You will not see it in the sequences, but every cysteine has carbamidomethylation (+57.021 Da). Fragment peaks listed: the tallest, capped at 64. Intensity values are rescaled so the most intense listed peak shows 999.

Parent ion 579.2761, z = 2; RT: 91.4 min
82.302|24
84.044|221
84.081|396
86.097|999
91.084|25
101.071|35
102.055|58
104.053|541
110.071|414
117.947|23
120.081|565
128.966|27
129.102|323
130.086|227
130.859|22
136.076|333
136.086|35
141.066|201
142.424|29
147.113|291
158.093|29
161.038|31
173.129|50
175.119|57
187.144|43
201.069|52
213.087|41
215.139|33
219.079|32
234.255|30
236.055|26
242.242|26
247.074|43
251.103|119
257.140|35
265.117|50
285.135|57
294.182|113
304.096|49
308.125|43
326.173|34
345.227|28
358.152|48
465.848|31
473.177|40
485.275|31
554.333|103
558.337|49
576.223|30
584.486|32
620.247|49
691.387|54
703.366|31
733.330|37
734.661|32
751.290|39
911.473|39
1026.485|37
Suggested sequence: MDGYHFLFK
How sure: confident, 99%
Elemental formula: C56H76N12O13S | Theoretical neutral mass: 1156.5376 Da | Explained intensity: 74% | Backbone bonds with an ion: 8 of 8 | From protein: Chemotaxis protein CheV3 (cheV3, O25154) | Precursor neutral mass: 1156.538 Da | Order not fixed by the main ion series: none
Marked peaks: y1+ = 147.11, y2+ = 294.18, y4+ = 554.33, y5+ = 691.39, y7+ = 911.47, y8+ = 1026.49, b2+ = 247.07, b3+ = 304.10, b6+ = 751.29, y1-H2O+ = 129.10, y1-NH3+ = 130.09, a2+ = 219.08, HF-CO internal = 257.14, HF internal = 285.14, GYH internal = 358.15, DGYH internal = 473.18, imm. K-NH3 = 84.08, imm. L/I = 86.10, imm. M = 104.05, imm. H = 110.07, imm. F = 120.08, imm. Y = 136.08

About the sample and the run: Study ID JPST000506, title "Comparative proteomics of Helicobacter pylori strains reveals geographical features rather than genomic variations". Experimental condition: organism: Helicobacter pylori. The protease here was trypsin.